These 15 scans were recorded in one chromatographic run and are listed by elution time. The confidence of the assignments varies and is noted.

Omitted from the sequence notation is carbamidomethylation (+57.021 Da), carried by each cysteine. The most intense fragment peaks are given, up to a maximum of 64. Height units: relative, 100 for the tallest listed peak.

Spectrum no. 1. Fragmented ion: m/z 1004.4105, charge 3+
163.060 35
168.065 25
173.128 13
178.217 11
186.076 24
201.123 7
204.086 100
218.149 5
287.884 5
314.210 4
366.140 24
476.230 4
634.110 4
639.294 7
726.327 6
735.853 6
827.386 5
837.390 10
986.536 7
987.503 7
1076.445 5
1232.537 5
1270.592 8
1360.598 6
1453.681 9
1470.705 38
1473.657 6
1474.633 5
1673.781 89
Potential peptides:
#1 TVLEN[+1540.5285]STSYEEAK: fairly confident
Order not fixed by the main ion series: T1-V2, E4-S6, A12-K13
Labelled peaks:
168.065 HexNAc-2H2O
173.128 a2
186.076 HexNAc-H2O
201.123 b2
204.086 HexNAc
218.149 y2
314.210 b3
366.140 HexHexNAc
476.230 y4
639.294 y5
726.327 y6
735.853 Y0++
827.386 y7
837.390 Y1++
1270.592 y11
1470.705 Y0
1673.781 Y1

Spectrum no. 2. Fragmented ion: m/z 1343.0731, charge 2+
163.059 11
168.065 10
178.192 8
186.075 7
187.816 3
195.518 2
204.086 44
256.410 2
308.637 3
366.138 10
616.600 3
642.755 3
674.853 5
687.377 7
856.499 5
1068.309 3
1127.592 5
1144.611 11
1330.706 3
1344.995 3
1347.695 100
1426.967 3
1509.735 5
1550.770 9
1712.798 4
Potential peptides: unassigned

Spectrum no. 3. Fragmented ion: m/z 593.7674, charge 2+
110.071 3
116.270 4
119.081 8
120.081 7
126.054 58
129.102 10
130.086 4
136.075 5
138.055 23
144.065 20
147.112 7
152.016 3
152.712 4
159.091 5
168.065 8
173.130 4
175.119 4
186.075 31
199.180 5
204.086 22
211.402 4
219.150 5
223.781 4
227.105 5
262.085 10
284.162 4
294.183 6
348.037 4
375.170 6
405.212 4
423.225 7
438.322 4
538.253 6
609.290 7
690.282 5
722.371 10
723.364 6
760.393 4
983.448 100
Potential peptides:
#1 T[+203.0794]CLADEFK: fairly confident
Order not fixed by the main ion series: T1-C2
Labelled peaks:
120.081 F immonium
129.102 y1-H2O
130.086 y1-NH3
138.055 HexNAc fragment
144.065 HexNAc fragment
147.112 y1
168.065 HexNAc-2H2O
186.075 HexNAc-H2O
204.086 HexNAc
262.085 b2
294.183 y2
375.170 b3
405.212 y3-H2O
423.225 y3
538.253 y4
609.290 y5
690.282 b6
722.371 y6
983.448 Y0

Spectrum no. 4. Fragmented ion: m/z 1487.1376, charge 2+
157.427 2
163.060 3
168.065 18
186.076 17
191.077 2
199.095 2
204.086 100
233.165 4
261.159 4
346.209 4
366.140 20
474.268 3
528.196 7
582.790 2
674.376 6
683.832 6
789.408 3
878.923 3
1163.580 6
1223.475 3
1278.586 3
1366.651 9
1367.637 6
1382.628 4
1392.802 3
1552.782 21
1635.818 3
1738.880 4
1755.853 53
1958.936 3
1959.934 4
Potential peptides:
#1 FLEPYN[+1419.5022]DSIQAQK selected as M+1: fairly confident
Order not fixed by the main ion series: F1-L2, P4-N6, S8-I9, Q12-K13
Labelled peaks:
168.065 HexNAc-2H2O
186.076 HexNAc-H2O
204.086 HexNAc
233.165 a2
261.159 b2
346.209 y3
366.140 HexHexNAc
474.268 y4
528.196 Hex2HexNAc
674.376 y6
789.408 y7
1163.580 y10
1278.586 b11
1552.782 Y0
1755.853 Y1
1958.936 Y2
1959.934 Y2 M+1

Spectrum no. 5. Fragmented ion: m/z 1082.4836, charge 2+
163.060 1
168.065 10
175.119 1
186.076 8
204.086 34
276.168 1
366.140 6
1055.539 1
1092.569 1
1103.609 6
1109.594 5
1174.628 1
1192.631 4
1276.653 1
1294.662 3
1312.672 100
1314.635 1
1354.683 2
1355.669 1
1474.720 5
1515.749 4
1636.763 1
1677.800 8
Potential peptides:
#1 GSLSYLN[+1054.3700]VTR: fairly confident
Order not fixed by the main ion series: G1-V8
Labelled peaks:
168.065 HexNAc-2H2O
175.119 y1
186.076 HexNAc-H2O
204.086 HexNAc
276.168 y2
366.140 HexHexNAc
1109.594 Y0
1312.672 Y1
1515.749 Y2
1677.800 Y3

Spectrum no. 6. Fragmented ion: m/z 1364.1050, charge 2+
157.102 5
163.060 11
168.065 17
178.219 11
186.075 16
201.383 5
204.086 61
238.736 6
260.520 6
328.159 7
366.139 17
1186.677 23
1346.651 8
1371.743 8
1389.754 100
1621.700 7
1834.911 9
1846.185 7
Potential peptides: unidentified

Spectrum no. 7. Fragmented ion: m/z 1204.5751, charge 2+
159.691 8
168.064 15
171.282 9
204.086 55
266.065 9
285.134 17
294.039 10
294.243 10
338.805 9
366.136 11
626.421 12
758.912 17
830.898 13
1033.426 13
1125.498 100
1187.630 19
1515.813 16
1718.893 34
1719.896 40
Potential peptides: unknown

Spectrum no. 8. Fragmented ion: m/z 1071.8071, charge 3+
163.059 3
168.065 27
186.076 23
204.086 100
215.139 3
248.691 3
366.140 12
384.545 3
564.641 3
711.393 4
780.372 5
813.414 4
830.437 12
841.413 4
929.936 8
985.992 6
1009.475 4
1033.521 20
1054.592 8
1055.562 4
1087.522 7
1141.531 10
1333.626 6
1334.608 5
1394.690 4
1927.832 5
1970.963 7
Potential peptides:
#1 LQGLENWGQDPGVSANASK, glycosylated (about 1241 Da of glycan, composition uncertain), taking the precursor as the M+1 isotope peak: fairly confident
Labelled peaks:
168.065 HexNAc-2H2O
186.076 HexNAc-H2O
204.086 HexNAc
366.140 HexHexNAc
780.372 y15++
813.414 y9-NH3
830.437 y9
841.413 b7
985.992 Y0++
1009.475 b9-NH3
1087.522 Y1++
1141.531 b10
1394.690 b13
1970.963 Y0

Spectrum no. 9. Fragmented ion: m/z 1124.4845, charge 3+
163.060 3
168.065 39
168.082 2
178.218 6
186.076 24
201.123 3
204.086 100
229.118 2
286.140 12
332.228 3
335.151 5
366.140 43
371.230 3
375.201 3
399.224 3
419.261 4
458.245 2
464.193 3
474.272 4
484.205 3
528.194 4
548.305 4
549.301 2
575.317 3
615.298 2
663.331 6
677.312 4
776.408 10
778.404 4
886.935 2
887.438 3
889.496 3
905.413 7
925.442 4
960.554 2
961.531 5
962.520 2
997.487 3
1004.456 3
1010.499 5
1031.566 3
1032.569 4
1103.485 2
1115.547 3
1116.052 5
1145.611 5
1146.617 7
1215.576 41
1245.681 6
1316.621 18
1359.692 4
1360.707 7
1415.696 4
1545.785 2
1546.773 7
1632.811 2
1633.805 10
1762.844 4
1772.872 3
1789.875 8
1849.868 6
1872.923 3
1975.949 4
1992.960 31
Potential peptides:
#1 FLN[+1581.5551]VTPNVEVNVECR: fairly confident
Order not fixed by the main ion series: F1-N3, P6-V8, E9-V10, N11-V12, C14-R15
Labelled peaks:
168.065 HexNAc-2H2O
168.082 y2++
186.076 HexNAc-H2O
201.123 internal VT
204.086 HexNAc
229.118 internal VE
335.151 y2
366.140 HexHexNAc
375.201 b3
464.193 y3
474.272 b4
528.194 Hex2HexNAc
575.317 b5
677.312 y5
905.413 y7
997.487 b9-NH3
1215.576 y10
1316.621 y11
1415.696 y12
1789.875 Y0
1992.960 Y1

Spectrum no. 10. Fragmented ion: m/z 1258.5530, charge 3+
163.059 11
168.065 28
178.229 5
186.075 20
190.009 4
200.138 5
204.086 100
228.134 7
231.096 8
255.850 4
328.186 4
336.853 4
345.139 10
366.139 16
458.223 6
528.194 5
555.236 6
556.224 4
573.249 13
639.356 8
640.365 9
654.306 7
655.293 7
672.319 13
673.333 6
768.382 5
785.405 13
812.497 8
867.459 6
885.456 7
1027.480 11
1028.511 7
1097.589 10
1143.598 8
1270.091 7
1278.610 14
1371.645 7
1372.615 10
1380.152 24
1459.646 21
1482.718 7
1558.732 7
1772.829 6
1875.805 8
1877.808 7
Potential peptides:
#1 TENLDVIVN[+1216.4229]VSDTESWDQHVQK selected as M+1: fairly confident
Order not fixed by the main ion series: T1-E2, V8-N9, D12-E14, S15-D17, Q18-K22
Labelled peaks:
168.065 HexNAc-2H2O
186.075 HexNAc-H2O
200.138 internal NL-CO
204.086 HexNAc
228.134 internal NL
231.096 b2
328.186 internal LDV
345.139 b3
366.139 HexHexNAc
458.223 b4
528.194 Hex2HexNAc
555.236 b5-H2O
556.224 b5-NH3
573.249 b5
639.356 y5
640.365 y5 M+1
654.306 b6-H2O
655.293 b6-NH3
672.319 b6
768.382 b7-NH3
785.405 b7
867.459 b8-NH3
1027.480 y8
1097.589 b10
1278.610 Y0++
1372.615 y11
1380.152 Y1++
1459.646 y12
1558.732 y13

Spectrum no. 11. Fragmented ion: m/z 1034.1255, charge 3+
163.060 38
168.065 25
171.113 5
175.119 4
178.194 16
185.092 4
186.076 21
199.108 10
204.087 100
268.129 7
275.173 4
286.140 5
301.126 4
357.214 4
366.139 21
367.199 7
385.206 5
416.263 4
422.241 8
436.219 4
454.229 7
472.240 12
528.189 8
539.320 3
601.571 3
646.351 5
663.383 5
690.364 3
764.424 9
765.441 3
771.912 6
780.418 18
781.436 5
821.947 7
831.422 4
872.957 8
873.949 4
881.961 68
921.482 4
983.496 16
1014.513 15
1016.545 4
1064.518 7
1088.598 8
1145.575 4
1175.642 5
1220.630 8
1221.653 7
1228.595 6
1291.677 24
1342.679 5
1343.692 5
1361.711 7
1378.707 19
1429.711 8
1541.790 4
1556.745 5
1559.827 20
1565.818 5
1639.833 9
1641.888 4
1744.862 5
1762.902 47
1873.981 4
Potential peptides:
#1 TPSVSPN[+1540.5285]ITQLFQK: fairly confident
Order not fixed by the main ion series: T1-P2, P6-I8, Q10-L11, Q13-K14
Labelled peaks:
168.065 HexNAc-2H2O
171.113 a2
185.092 internal PS
186.076 HexNAc-H2O
199.108 b2
204.087 HexNAc
268.129 b3-H2O
275.173 y2
286.140 b3
357.214 a4
366.139 HexHexNAc
367.199 b4-H2O
385.206 b4
422.241 y3
454.229 b5-H2O
472.240 b5
528.189 Hex2HexNAc
646.351 y5-NH3
663.383 y5
764.424 y6
780.418 Y0++
881.961 Y1++
983.496 Y2++
1064.518 Y3++
1088.598 y9
1175.642 y10
1559.827 Y0
1762.902 Y1

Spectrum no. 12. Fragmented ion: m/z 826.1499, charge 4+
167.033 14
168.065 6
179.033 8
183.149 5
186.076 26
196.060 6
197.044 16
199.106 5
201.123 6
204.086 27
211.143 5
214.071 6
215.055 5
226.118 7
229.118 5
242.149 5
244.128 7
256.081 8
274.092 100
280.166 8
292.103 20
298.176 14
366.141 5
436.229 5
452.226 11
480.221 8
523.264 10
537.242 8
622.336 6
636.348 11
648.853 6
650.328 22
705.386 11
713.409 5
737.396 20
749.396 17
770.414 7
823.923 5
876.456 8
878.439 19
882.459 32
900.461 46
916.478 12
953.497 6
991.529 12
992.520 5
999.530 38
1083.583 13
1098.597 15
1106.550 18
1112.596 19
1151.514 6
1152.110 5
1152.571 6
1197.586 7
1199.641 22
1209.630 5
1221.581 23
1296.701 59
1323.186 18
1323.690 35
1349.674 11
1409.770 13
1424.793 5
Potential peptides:
#1 VENHGLVELDDKPTVVYTISNFR with O-linked sugar of composition HexNAc1Hex1NeuAc1 (+656.228 Da); the site is not settled: fairly confident
Labelled peaks:
168.065 HexNAc-2H2O
186.076 HexNAc-H2O
199.106 internal PT
201.123 a2
204.086 HexNAc
229.118 b2
244.128 internal DK
274.092 NeuAc-H2O
280.166 internal PTV-H2O
292.103 NeuAc
298.176 internal PTV
366.141 HexHexNAc
436.229 y3
452.226 a4
480.221 b4
523.264 y4
537.242 b5
622.336 a6
636.348 y5
648.853 y11++
650.328 b6
737.396 y6
749.396 b7
770.414 y13++
823.923 b15++
878.439 b8
900.461 y7
991.529 b9
999.530 y8
1083.583 y19++
1098.597 y9
1106.550 b10
1152.110 y20++
1199.641 y10
1221.581 b11
1296.701 y11
1323.186 Y0++
1323.690 Y0++ M+1
1349.674 b12
1424.793 y12

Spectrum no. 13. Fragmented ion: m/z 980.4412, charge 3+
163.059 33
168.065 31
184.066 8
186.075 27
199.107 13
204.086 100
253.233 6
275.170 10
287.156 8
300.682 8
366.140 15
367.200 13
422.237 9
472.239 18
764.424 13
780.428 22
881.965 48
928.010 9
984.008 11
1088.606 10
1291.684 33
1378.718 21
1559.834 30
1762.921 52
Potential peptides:
#1 TPSVSPN[+1378.4757]ITQLFQK selected as M+1: fairly confident
Order not fixed by the main ion series: T1-P2, S3-S5, P6-I8, T9-L11, Q13-K14
Labelled peaks:
168.065 HexNAc-2H2O
186.075 HexNAc-H2O
199.107 b2
204.086 HexNAc
275.170 y2
366.140 HexHexNAc
367.200 b4-H2O
422.237 y3
472.239 b5
764.424 y6
780.428 Y0++
881.965 Y1++
1088.606 y9
1559.834 Y0
1762.921 Y1

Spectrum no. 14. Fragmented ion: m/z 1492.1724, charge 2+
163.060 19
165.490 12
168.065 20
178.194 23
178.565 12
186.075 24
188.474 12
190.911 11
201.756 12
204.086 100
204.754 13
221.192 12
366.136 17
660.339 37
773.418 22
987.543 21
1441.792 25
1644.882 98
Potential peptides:
#1 LNN[+1540.5285]ITIIGPLDMK selected as M+1: fairly confident
Order not fixed by the main ion series: L1-I4, T5-I6, G8-K13
Labelled peaks:
168.065 HexNAc-2H2O
186.075 HexNAc-H2O
204.086 HexNAc
366.136 HexHexNAc
660.339 y6
773.418 y7
987.543 y9
1441.792 Y0
1644.882 Y1

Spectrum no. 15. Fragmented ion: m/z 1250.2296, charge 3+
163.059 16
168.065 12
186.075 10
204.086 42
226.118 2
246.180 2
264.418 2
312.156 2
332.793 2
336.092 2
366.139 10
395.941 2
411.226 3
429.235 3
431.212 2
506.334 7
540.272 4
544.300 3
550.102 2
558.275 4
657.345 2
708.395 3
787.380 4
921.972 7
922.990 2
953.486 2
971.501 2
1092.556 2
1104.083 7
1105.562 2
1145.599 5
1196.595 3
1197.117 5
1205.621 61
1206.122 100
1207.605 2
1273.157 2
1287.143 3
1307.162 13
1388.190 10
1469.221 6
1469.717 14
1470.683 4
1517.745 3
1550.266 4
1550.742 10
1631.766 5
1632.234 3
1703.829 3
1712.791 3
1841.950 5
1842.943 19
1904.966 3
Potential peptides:
#1 STEILQDLTDRN[+1540.5285]ISDFLVK selected as M+1: fairly confident
Order not fixed by the main ion series: S1-I4, Q6-D7, L8-I13, S14-D15, F16-L17, V18-K19
Labelled peaks:
168.065 HexNAc-2H2O
186.075 HexNAc-H2O
204.086 HexNAc
246.180 y2
366.139 HexHexNAc
431.212 b4
506.334 y4
544.300 b5
708.395 y6
787.380 b7
1104.083 Y0++
1205.621 Y1++
1206.122 Y1++ M+1
1307.162 Y2++
1388.190 Y3++
1469.221 Y4++
1469.717 Y4++ M+1

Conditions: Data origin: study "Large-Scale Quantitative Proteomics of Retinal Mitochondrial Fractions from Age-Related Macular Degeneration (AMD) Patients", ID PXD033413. Taxon: Homo sapiens. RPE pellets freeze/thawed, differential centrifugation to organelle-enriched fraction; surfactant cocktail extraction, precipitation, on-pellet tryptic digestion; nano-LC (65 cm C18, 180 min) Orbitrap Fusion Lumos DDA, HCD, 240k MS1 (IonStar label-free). Protein cleavage by trypsin. The mass spectrometer used for acquisition was Orbitrap Fusion Lumos.